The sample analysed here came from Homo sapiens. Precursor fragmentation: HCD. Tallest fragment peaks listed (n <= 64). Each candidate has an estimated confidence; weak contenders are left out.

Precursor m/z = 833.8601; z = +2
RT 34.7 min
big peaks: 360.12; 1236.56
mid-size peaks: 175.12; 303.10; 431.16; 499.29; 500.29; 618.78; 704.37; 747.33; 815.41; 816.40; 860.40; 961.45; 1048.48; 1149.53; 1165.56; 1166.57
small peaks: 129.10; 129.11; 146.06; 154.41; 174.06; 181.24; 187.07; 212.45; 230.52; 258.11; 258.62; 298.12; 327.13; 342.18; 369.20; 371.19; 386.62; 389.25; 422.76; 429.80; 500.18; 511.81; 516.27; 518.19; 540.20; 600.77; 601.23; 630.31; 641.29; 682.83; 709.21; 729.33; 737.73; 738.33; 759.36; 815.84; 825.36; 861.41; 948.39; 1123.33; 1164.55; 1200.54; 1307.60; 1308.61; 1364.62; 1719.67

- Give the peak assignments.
  146.06 [a1]; 174.06 [b1]; 175.12 [y1]; 187.07 [internal EG]; 258.11 [internal EGA]; 303.10 [b2]; 360.12 [b3]; 369.20 [y3]; 431.16 [b4]; 500.18 [b5-H2O]; 516.27 [y4]; 518.19 [b5]; 601.23 [b6-H2O]; 618.78 [y11²⁺]; 630.31 [y5]; 738.33 [y14-H2O²⁺]; 747.33 [y14²⁺]; 860.40 [y7]; 961.45 [y8]; 1048.48 [y9]; 1149.53 [y10]; 1236.56 [y11]; 1307.60 [y12]; 1364.62 [y13]

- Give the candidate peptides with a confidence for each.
  [Acetyl]-MEGASTSTTENFGHR, 99%

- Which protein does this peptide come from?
  F-box only protein 11 (FBXO11, Q86XK2), residues 119 to 133.

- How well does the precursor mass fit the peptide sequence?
  That is an error of +0.2 ppm, since the calculated m/z is 833.8599.